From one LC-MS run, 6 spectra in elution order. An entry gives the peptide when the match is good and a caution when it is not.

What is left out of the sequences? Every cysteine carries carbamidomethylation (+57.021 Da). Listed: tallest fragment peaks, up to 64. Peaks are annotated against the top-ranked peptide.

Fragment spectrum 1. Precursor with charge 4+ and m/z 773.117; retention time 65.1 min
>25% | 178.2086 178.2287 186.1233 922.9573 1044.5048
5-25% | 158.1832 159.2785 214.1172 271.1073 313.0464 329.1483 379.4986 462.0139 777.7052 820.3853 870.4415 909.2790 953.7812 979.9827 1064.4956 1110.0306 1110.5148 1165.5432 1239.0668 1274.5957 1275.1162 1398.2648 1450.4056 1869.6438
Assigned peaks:
| m/z | ion |
|---|---|
| 186.1233 | a2 |
| 214.1172 | b2 |
| 329.1483 | internal AEQ |
| 922.9573 | y16^2+ |
| 979.9827 | y17^2+ |
| 1044.5048 | y18^2+ |
| 1064.4956 | y10 |
| 1110.0306 | y19^2+ |
| 1165.5432 | y20-NH3^2+ |
Top hit: NVESIAEQMENPDLK[+114.0429]NVGSSTGEKNER
P(correct): 60%
Runners-up: another sequence or form (confidence 40%)

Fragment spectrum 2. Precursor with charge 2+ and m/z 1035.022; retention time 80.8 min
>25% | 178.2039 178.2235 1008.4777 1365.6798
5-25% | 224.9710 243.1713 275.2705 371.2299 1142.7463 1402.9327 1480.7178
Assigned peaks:
| m/z | ion |
|---|---|
| 371.2299 | b4 |
| 1008.4777 | y8 |
| 1365.6798 | y11 |
| 1480.7178 | y12 |
Top hit: VLGTAFDPFLGGK[+114.0429]NFDEK
P(correct): 55%
Runners-up: another sequence or form (confidence 45%)

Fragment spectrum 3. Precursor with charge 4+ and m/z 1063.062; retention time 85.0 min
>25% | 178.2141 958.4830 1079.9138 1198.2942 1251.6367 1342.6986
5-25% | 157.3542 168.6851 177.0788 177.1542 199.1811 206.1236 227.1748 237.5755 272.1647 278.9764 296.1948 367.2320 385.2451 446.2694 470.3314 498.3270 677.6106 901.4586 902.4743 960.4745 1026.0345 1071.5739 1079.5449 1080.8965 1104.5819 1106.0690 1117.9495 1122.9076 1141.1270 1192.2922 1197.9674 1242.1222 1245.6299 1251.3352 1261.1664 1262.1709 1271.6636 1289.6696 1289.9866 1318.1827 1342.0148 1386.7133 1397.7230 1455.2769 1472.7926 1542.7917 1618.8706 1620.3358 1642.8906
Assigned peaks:
| m/z | ion |
|---|---|
| 199.1811 | a2 |
| 227.1748 | b2 |
| 296.1948 | b3-H2O |
| 367.2320 | b4-H2O |
| 385.2451 | b4 |
| 446.2694 | y4 |
| 470.3314 | a5 |
| 498.3270 | b5 |
| 901.4586 | y8 |
| 958.4830 | y9 |
| 1071.5739 | y10 |
| 1192.2922 | b33^3+ |
| 1197.9674 | y33^3+ |
| 1271.6636 | y12 |
| 1386.7133 | y13 |
| 1542.7917 | y15 |
| 1618.8706 | y30^2+ |
Top hit: LLSALCPEEPPVHSSAQIVSK[+114.0429]HLVGVDSLIGPETQIGEK
P(correct): 90%
Mods: a diglycine remnant of ubiquitin on K21 | Intensity explained: 30% | Source protein: Translation initiation factor eIF2B subunit gamma (EIF2B3, Q9NR50) | Protein positions: 329-367 | Taxon: Homo sapiens

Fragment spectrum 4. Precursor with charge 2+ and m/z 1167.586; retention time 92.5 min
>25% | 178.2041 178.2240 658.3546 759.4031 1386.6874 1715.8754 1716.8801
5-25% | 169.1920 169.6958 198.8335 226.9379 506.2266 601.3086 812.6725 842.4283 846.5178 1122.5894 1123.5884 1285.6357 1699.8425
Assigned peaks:
| m/z | ion |
|---|---|
| 506.2266 | b5 |
| 601.3086 | b6-H2O |
| 658.3546 | y5 |
| 759.4031 | y6 |
| 1122.5894 | y9 |
| 1123.5884 | y9 13C |
| 1285.6357 | y10 |
| 1386.6874 | y11 |
| 1715.8754 | y13 |
| 1716.8801 | y13 13C |
Top hit: ATFDAISK[+114.0429]TYSYLTPDLWK
P(correct): 90%
Mods: a diglycine remnant of ubiquitin on K8 | Intensity explained: 53% | Source protein: Small ribosomal subunit protein uS5 (RPS2, P15880) | Protein positions: 239-257 | Taxon: Homo sapiens

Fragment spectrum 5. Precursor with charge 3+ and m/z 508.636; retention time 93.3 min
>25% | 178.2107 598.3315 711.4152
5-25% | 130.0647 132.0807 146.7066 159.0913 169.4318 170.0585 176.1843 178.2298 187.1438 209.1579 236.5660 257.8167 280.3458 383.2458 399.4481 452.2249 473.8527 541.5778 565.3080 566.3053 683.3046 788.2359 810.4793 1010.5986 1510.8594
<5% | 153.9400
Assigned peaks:
| m/z | ion |
|---|---|
| 159.0913 | Imm-W |
| 452.2249 | internal SQHV |
| 598.3315 | y5 |
| 711.4152 | y6 |
| 810.4793 | y7 |
| 1010.5986 | y9 |
Top hit: WTLLSLVLSQHVK
P(correct): 90%
Mods: none | Intensity explained: 33% | Source protein: E3 ubiquitin-protein ligase listerin (LTN1, O94822) | Protein positions: 771-783 | Taxon: Homo sapiens

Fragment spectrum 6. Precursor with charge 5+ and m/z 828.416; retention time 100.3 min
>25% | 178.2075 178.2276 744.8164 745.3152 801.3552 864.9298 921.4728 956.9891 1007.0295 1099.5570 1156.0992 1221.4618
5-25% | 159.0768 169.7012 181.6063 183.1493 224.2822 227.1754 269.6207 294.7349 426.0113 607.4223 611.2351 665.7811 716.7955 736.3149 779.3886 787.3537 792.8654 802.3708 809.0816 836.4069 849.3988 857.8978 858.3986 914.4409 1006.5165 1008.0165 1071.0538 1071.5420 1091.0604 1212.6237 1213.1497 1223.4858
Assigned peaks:
| m/z | ion |
|---|---|
| 159.0768 | b2 |
| 227.1754 | internal LI |
| 607.4223 | internal PIGLIL |
| 611.2351 | b11^2+ |
| 744.8164 | b14^2+ |
| 745.3152 | b14^2+ 13C |
| 801.3552 | b15^2+ |
| 857.8978 | b16^2+ |
| 858.3986 | b16^2+ 13C |
| 864.9298 | y14^2+ |
| 914.4409 | b17^2+ |
| 921.4728 | y15^2+ |
| 956.9891 | y16^2+ |
| 1006.5165 | y17^2+ |
| 1071.0538 | y18^2+ |
| 1099.5570 | y19^2+ |
| 1156.0992 | y20^2+ |
| 1221.4618 | b11 |
Top hit: SANYCHTSQGDPIGLILLGEVALGNMYELKHASHISK[+114.0429]
P(correct): 65%
Runners-up: SANYCHTSQGDPIGLILLGEVALGNMYELK[+114.0429]HASHISK (confidence 25%)
Positional isomers that this scan does not fully resolve.
Source protein: Poly [ADP-ribose] polymerase 1 (PARP1, P09874) | Protein positions: 904-940 | Taxon: Homo sapiens

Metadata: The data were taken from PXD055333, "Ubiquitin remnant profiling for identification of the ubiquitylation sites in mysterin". Organism of origin: Homo sapiens. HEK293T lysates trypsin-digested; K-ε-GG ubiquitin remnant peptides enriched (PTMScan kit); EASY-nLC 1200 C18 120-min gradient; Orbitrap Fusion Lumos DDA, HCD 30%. Recorded for this sample: strain: HEK293T; material: cells; genotype: mysterin RING finger mutant (H4014N) overexpression; extract: K-ε-GG ubiquitin remnant peptide enrichment. The proteins had been digested by trypsin. Instrument = Orbitrap Fusion Lumos; fragmentation = HCD.